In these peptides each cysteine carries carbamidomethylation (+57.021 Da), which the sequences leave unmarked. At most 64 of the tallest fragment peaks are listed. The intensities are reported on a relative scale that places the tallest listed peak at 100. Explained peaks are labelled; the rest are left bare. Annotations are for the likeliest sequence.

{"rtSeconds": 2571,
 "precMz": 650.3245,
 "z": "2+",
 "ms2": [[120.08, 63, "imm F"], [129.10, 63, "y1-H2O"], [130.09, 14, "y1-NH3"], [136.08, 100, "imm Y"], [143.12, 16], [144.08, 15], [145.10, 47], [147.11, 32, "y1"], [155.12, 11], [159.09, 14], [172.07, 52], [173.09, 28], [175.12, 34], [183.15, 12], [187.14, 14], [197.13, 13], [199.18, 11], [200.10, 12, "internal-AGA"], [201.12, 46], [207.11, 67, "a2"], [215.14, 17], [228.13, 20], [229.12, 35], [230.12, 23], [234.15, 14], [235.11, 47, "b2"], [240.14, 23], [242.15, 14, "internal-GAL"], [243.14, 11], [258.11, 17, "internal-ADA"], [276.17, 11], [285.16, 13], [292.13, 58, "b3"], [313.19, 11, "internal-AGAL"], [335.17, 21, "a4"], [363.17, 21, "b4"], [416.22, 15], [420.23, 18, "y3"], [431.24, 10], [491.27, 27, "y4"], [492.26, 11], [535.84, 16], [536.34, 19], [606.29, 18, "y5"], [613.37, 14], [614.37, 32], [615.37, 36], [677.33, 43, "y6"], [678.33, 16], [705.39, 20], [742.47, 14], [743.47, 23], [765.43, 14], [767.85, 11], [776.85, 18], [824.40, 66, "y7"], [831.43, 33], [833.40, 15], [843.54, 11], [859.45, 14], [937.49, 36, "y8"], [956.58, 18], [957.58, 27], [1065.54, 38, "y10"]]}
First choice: YAGALFADACLK (very strong, 99%)
Modifications: only the fixed ones | Molecular formula: C59H90N14O17S | Share of listed intensity explained: 47% | Backbone bonds with an ion: 9 of 11 | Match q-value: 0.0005 | Specificity: one end was not made by the enzyme | Residues the ladder does not order: Y1-A2, C10-L11

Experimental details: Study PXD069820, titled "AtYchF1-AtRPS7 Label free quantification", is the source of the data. Sampled organism(s): Arabidopsis thaliana. Experimental condition: material: whole seedlings; time: 11 days old. The digesting enzyme was trypsin. Acquired on Orbitrap Fusion Lumos with HCD.